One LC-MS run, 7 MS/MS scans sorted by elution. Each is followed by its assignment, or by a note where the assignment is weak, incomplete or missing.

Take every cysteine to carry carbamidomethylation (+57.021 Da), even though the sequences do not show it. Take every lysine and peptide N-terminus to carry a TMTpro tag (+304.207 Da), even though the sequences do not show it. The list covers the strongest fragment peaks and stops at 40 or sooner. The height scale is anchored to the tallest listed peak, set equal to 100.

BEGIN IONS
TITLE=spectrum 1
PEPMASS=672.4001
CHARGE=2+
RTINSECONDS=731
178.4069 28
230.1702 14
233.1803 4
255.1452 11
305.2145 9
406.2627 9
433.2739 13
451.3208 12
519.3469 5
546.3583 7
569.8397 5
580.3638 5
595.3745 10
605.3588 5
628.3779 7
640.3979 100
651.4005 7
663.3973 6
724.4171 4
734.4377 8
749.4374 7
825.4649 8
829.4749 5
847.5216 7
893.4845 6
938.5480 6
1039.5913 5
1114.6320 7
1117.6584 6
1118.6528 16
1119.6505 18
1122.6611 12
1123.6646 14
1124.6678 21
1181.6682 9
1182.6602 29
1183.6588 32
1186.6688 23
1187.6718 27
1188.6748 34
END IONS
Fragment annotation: 305.2145 whole tag; 406.2627 b(1); 451.3208 y(1); 519.3469 b(2); 595.3745 y(3); 663.3973 p-H2O^2; 724.4171 y(4); 749.4374 b(4); 825.4649 y(5); 893.4845 b(6); 938.5480 y(6)
Best match: TLTEGSK
Match confidence: 75%
Close rivals: other - 25%
Precursor neutral mass: 1342.786 Da

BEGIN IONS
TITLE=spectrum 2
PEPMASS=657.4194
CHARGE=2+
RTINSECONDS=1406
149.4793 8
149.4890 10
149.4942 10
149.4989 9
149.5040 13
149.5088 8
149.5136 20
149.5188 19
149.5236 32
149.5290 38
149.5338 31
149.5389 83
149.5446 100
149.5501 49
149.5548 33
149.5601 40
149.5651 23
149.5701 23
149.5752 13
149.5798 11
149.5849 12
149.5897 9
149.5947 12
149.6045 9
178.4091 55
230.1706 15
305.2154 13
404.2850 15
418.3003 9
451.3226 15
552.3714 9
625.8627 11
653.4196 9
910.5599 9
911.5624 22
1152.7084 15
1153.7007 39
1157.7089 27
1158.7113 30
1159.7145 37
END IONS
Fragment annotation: 305.2154 whole tag; 404.2850 b(1); 451.3226 y(1); 552.3714 y(2); 653.4196 y(3); 910.5599 y(6)
Best match: VSGLTTK
Match confidence: 70%
Close rivals: other - 30%
Precursor neutral mass: 1312.824 Da

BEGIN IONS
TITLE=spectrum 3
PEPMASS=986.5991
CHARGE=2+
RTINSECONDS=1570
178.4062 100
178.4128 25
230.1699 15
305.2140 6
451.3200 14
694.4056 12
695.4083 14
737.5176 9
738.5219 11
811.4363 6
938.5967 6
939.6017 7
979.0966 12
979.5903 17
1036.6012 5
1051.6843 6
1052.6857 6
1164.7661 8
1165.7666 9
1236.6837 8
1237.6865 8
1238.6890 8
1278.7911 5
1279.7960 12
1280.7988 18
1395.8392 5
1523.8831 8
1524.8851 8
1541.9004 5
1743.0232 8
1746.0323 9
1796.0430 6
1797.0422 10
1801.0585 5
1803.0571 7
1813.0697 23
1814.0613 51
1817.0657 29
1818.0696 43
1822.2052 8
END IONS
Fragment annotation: 305.2140 whole tag; 451.3200 y(1); 694.4056 y(3); 737.5176 b(1); 1278.7911 b(6)
Best match: KAELLDNEK
Match confidence: 40%
Close rivals: other - 60%
Precursor neutral mass: 1971.184 Da

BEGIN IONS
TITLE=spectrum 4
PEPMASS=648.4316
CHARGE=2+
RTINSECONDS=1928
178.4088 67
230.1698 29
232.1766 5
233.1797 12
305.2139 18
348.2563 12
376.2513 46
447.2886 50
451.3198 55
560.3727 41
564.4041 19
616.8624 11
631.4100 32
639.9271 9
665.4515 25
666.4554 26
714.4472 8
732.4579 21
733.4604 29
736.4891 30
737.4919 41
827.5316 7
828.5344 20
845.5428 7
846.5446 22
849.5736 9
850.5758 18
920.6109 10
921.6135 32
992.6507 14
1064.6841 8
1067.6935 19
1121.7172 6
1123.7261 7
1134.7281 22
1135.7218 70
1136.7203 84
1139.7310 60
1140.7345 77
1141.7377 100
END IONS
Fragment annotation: 305.2139 whole tag; 348.2563 a(1); 376.2513 b(1); 447.2886 b(2); 451.3198 y(1); 560.3727 b(3); 564.4041 y(2); 631.4100 b(4); 665.4515 y(3); 714.4472 b(5)-H2O; 732.4579 b(5); 736.4891 y(4); 827.5316 b(6)-H2O; 845.5428 b(6); 849.5736 y(5); 920.6109 y(6)
Best match: AAIATIK
Match confidence: 99%
Close rivals: nothing close
Molecular formula: C47[13C]14H108N10[15N]4O15; Theoretical neutral mass: 1294.8470 Da; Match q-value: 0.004; Precursor neutral mass: 1294.849 Da; Residues whose order the peaks leave open: none

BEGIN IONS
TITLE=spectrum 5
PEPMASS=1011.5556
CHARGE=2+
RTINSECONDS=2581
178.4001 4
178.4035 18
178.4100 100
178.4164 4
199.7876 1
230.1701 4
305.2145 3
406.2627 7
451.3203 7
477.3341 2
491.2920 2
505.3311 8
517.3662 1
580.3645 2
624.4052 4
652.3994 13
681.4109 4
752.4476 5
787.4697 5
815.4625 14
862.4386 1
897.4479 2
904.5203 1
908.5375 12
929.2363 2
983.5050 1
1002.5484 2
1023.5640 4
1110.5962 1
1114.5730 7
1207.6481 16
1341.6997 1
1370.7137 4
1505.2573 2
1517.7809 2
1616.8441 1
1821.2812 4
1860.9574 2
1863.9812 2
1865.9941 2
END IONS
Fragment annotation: 305.2145 whole tag; 406.2627 b(1); 451.3203 y(1); 477.3341 a(2); 505.3311 b(2); 580.3645 y(2); 624.4052 a(3); 652.3994 b(3); 681.4109 y(3); 752.4476 y(4); 787.4697 a(4); 815.4625 b(4); 908.5375 y(6); 1002.5484 p-H2O^2; 1023.5640 y(7); 1110.5962 y(8); 1114.5730 b(7); 1207.6481 y(9); 1341.6997 b(10); 1370.7137 y(10); 1517.7809 y(11); 1616.8441 y(12)
Best match: TVFYPSDGVATEK
Match confidence: 99%
Close rivals: nothing close
Molecular formula: C80[13C]14H146N16[15N]4O28; Theoretical neutral mass: 2021.0967 Da; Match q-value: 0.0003; Precursor neutral mass: 2021.097 Da; Residues whose order the peaks leave open: G8-V9

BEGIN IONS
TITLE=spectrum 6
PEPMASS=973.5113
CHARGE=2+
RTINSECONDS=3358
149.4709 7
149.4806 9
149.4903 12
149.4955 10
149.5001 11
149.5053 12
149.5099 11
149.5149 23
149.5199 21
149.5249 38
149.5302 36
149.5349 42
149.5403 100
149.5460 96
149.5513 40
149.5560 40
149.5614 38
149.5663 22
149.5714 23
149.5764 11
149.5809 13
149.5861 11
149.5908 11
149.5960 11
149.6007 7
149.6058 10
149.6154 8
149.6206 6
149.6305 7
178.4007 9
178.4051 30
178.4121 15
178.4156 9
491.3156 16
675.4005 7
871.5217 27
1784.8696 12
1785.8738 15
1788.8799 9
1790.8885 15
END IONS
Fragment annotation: -
Best match: CFGLIESSTLEQTR selected as M+1
Match confidence: 60%
Close rivals: other - 40%
Precursor neutral mass: 1945.008 Da (M+1 peak)

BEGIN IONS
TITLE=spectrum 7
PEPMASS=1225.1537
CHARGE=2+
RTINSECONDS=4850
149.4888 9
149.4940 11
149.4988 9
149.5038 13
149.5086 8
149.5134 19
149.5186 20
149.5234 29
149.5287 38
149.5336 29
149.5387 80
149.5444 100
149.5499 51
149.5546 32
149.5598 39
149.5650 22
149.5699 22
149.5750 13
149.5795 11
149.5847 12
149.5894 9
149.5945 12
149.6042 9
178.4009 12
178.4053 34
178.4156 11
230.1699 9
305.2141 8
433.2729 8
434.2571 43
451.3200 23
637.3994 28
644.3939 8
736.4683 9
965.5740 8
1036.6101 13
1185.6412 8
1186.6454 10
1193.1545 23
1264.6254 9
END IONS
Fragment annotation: 305.2141 whole tag; 434.2571 b(1); 451.3200 y(1); 637.3994 y(2); 644.3939 b(3); 736.4683 y(3); 965.5740 y(5); 1036.6101 y(6)
Best match: EPLM(+15.99)EEYSIATQVWK selected as M+1
Match confidence: 99%
Close rivals: nothing close
Molecular formula: C99[13C]14H176N20[15N]4O33S; Theoretical neutral mass: 2447.2903 Da; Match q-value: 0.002; Precursor neutral mass: 2448.293 Da (M+1 peak); Residues whose order the peaks leave open: P2-L3, M4-I9, T11-Q12

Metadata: Sample source (organism): Homo sapiens. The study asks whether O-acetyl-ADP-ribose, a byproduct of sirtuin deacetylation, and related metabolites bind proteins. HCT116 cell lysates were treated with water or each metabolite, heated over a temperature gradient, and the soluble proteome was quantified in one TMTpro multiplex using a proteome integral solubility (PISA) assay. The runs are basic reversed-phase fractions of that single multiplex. HCT116 NP-40 lysates treated 30 min with 1 mM metabolite or water, heated 48-58 °C, soluble fraction pooled, SP3 trypsin/LysC digestion, TMTpro labelling, basic RP fractionation (12 fractions), nanoLC-MS/MS on Orbitrap Fusion Lumos, HCD MS2. Sample conditions: strain: HCT116; material: cell lysate; extract: soluble fraction after 48-58 °C heat gradient; multiplexed treatments: water control, O-acetyl-ADP-ribose, ADP-ribose, nicotinamide, NAD, AMP (1 mM each). Protein digestion was performed with trypsin. Instrument: Orbitrap Fusion Lumos, HCD.